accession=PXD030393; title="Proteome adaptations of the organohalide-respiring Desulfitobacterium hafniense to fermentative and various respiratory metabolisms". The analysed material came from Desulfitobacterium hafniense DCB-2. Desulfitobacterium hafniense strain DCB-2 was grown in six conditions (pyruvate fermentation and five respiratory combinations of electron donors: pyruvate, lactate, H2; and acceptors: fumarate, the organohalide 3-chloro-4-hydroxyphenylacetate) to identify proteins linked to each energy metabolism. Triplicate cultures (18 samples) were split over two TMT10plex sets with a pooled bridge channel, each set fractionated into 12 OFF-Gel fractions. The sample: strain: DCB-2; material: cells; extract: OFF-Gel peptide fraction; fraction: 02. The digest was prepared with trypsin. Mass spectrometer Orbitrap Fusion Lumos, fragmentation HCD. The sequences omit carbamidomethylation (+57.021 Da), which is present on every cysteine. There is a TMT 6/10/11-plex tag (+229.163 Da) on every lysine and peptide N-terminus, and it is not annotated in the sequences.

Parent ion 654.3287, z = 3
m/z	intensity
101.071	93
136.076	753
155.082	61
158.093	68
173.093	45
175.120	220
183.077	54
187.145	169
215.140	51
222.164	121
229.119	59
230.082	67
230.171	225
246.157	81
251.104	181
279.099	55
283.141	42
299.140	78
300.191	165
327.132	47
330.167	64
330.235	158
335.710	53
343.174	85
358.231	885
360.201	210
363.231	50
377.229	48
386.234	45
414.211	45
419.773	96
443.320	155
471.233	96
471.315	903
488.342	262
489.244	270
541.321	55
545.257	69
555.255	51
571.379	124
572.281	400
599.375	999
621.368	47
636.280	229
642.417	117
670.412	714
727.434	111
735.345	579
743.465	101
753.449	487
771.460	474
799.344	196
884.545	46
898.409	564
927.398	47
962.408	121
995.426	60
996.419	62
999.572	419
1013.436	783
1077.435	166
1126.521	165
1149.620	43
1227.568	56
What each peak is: [(175.120, "y1 +R"), (246.157, "y2 +A"), (360.201, "y3 +N"), (489.244, "y4 +E"), (636.280, "y5 +M[+15.9949]"), (799.344, "y6 +Y"), (962.408, "y7 +Y"), (1077.435, "y8 +D"), (358.231, "b1 +Q"), (471.315, "b2 +I"), (599.375, "b3 +Q"), (670.412, "b4 +A"), (771.460, "b5 +T"), (884.545, "b6 +I"), (999.572, "b7 +D"), (158.093, "y1-NH3"), (343.174, "y3-NH3"), (471.233, "y4-H2O"), (572.281, "y5-CH4SO"), (735.345, "y6-CH4SO"), (898.409, "y7-CH4SO"), (1013.436, "y8-CH4SO"), (1126.521, "y9-CH4SO"), (1227.568, "y10-CH4SO"), (753.449, "b5-H2O"), (330.235, "a1"), (443.320, "a2"), (571.379, "a3"), (642.417, "a4"), (743.465, "a5"), (155.082, "internal-AT-H2O"), (173.093, "internal-AT"), (187.145, "internal-TI-CO"), (215.140, "internal-TI"), (229.119, "internal-ID"), (251.104, "internal-DY-CO"), (279.099, "internal-DY"), (330.167, "internal-TID"), (101.071, "immonium Q"), (136.076, "immonium Y"), (230.171, "intact tag")]
Call: QIQATIDYYM[+15.9949]ENAR (confidence 0.99)
PTMs: oxidation on M10
Calculated monoisotopic mass: 1959.9563 Da
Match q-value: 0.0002
Source protein: LL-diaminopimelate aminotransferase (dapL, Q18T09)
Location: 314-327
Species: Desulfitobacterium hafniense
Observed mass: 1959.964 Da